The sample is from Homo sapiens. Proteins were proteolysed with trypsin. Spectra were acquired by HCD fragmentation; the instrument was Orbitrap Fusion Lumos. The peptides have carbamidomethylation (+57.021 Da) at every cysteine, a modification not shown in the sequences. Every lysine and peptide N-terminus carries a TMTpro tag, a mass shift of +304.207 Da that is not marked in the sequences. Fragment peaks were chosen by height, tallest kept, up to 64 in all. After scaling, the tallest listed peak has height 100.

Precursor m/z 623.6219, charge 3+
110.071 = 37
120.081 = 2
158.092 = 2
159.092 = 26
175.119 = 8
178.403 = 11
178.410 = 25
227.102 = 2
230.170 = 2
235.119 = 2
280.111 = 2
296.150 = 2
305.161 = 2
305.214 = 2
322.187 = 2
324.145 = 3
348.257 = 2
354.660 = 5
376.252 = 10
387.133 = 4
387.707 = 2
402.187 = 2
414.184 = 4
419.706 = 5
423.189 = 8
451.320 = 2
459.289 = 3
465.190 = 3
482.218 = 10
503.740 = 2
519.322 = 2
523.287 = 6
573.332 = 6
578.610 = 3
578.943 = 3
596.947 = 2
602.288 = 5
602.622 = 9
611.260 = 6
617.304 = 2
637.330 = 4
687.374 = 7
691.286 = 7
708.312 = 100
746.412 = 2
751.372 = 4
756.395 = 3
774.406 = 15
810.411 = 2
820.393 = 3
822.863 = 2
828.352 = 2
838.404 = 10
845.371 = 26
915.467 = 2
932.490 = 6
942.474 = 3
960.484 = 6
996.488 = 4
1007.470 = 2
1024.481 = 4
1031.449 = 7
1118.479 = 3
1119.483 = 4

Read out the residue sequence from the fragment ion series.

The precursor ion at m/z 623.6219 carries charge 3+, so its neutral mass is 1867.844 Da.

Reading the y ions from the C-terminus, with water plus a proton (19.018) as the start:
y1 175.119: +156.101 = R
y2 322.187: +147.068 = F
y3 482.218: +160.031 = C(+57.02)
y4 611.260: +129.042 = E
y5 708.312: +97.052 = P
y6 845.371: +137.059 = H
y7 1031.449: +186.078 = W
y8 1118.479: +87.030 = S
Step from the last y ion to MH+: 750.37 = a gap of unknown composition

Reading the b ions from the N-terminus, with a proton (1.007) as the start:
b1 376.252: +375.245 = A with the terminal +304.21
b2 523.287: +147.035 = M(+15.99)
b3 637.330: +114.043 = N
b4 751.372: +114.042 = N
b5 838.404: +87.032 = S
b6 1024.481: +186.077 = W

So the match is AM(ox)NNSWHPECFR, and its mass works out to 1867.842 Da.

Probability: 99%
Fragment matches:
110.071  imm. H
120.081  imm. F
158.092  y1-17
159.092  imm. W
175.119  y1
227.102  int(PE)
235.119  int(HP)
296.150  int(WH-28)
305.161  y2-17
305.214  tag ion
322.187  y2
324.145  int(WH)
348.257  a1
354.660  y5^2
376.252  b1
387.133  int(PEC)
414.184  y6-18^2
423.189  y6^2
459.289  b2-64
465.190  y3-17
482.218  y3
523.287  b2
573.332  b3-64
602.288  p-64^3
602.622  p-64^3+i
611.260  y4
637.330  b3
687.374  b4-64
691.286  y5-17
708.312  y5
751.372  b4
774.406  b5-64
810.411  a5
820.393  b5-18
828.352  y6-17
838.404  b5
845.371  y6
960.484  b6-64
996.488  a6
1024.481  b6
1031.449  y7
1118.479  y8
1119.483  y8+i